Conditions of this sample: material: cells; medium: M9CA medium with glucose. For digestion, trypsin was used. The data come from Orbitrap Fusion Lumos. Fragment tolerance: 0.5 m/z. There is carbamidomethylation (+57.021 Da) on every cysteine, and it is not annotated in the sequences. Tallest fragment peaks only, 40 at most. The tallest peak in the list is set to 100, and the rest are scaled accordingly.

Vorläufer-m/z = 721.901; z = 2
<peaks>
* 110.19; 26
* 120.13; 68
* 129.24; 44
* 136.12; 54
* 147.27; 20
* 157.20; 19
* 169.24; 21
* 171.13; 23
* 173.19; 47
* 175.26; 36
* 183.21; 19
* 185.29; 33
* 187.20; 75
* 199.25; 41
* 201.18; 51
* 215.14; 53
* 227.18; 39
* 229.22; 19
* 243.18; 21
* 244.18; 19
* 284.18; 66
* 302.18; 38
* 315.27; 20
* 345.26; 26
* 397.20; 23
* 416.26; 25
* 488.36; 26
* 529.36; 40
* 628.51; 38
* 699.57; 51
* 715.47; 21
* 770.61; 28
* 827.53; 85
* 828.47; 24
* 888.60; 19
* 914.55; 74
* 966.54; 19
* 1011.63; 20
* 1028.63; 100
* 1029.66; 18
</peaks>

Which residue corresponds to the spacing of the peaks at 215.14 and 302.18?
The observed gap, 87.04, agrees with the residue mass of serine (S), 87.03.

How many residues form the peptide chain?
15 amino acid residues.

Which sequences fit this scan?
DVSLNSGAAVLAGLR
Estimated confidence: confident, 99%

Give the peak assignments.
157.20 [y1-18], 175.26 [y1], 187.20 [a2], 215.14 [b2], 284.18 [b3-18], 302.18 [b3], 345.26 [y3], 397.20 [b4-18], 416.26 [y4], 529.36 [y5], 628.51 [y6], 699.57 [y7], 770.61 [y8], 827.53 [y9], 828.47 [y9 iso1], 914.55 [y10], 1011.63 [y11-17], 1028.63 [y11], 1029.66 [y11 iso1]

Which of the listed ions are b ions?
b2 and b3.

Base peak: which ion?
It is y11 at m/z 1028.63: the last 11 residues (NSGAAVLAGLR), charge 1+.